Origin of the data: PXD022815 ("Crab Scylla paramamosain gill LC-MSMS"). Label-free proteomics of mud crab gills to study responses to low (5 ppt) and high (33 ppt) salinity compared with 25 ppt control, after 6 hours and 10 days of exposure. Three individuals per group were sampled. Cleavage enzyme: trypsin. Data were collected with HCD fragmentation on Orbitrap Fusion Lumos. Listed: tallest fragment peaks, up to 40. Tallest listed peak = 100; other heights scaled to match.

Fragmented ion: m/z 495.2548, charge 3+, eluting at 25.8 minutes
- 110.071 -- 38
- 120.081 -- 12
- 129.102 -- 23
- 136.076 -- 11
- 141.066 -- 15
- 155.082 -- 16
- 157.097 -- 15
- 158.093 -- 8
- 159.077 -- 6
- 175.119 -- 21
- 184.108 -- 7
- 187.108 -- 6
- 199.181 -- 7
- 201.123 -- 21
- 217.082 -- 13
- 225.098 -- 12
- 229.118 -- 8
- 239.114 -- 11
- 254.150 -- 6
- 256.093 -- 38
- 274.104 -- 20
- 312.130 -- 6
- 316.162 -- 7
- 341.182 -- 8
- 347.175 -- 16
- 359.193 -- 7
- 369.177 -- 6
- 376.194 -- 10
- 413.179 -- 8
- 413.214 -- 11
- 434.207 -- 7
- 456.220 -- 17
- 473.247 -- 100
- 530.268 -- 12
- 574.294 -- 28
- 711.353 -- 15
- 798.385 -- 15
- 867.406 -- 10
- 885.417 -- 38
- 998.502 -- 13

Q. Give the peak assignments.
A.
y1: 175.119
y4: 376.194
y5: 473.247
y6: 574.294
y7: 711.353
y8: 798.385
y9: 885.417
y10: 998.502
b2: 157.097
y1-NH3: 158.093
y5-NH3: 456.220
y7-H2O^2: 347.175
y9-H2O: 867.406
y9-H2O^2: 434.207
a2: 129.102
int GT-H2O: 141.066
int PG: 155.082
int GT: 159.077
int LS: 201.123
int TD: 217.082
int SH: 225.098
int DL: 229.118
int HT: 239.114
int GTD-H2O: 256.093
int GTD: 274.104
int SSH: 312.130
int SSHT: 413.179
Imm-H: 110.071

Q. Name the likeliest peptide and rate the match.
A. VGTDLLSSHTPGSGR (confidence 99%)

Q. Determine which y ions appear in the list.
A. y1, y4, y5, y6, y7, y8, y9 and y10.